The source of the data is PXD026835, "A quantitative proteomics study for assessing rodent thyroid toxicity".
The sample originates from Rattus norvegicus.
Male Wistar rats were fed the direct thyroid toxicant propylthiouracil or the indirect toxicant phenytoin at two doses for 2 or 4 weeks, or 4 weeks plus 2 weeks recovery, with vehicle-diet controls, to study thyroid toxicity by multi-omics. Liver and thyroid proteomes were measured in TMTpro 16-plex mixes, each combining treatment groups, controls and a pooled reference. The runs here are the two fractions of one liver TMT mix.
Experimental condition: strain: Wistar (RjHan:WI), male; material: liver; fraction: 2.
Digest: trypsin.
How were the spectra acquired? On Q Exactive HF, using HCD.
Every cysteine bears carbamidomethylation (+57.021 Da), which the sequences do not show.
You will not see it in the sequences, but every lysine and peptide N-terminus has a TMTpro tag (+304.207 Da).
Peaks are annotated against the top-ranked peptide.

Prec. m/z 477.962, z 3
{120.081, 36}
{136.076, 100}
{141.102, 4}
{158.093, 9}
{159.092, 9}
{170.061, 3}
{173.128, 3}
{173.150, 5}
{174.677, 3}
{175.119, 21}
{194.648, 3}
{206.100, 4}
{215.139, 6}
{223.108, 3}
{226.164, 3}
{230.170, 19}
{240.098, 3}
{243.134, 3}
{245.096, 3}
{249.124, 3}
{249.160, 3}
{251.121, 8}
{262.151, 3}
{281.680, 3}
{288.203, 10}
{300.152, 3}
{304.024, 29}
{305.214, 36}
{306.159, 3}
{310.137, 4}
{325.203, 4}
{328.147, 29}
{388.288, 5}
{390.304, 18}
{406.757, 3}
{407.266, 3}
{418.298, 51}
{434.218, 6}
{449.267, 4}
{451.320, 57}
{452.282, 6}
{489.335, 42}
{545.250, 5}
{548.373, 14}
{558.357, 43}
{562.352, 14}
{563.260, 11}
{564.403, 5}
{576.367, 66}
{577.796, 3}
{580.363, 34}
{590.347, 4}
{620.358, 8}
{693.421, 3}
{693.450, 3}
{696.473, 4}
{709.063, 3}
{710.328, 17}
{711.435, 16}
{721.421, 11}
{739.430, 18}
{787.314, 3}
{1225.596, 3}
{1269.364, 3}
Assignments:
y1 +K	451.320
y1^2	226.164
y2 +E	580.363
y3 +L	693.450
b1 +L	418.298
b2 +A	489.335
b3 +S	576.367
b4 +Y	739.430
y2-H2O	562.352
y2-H2O^2	281.680
b3-H2O	558.357
b4-H2O	721.421
a1	390.304
a3	548.373
a4	711.435
internal LE-CO	215.139
internal LE	243.134
Y immonium	136.076
cleaved tag	305.214
Interpretation: LASYLEK [0.70]; else LASYIEK [0.25]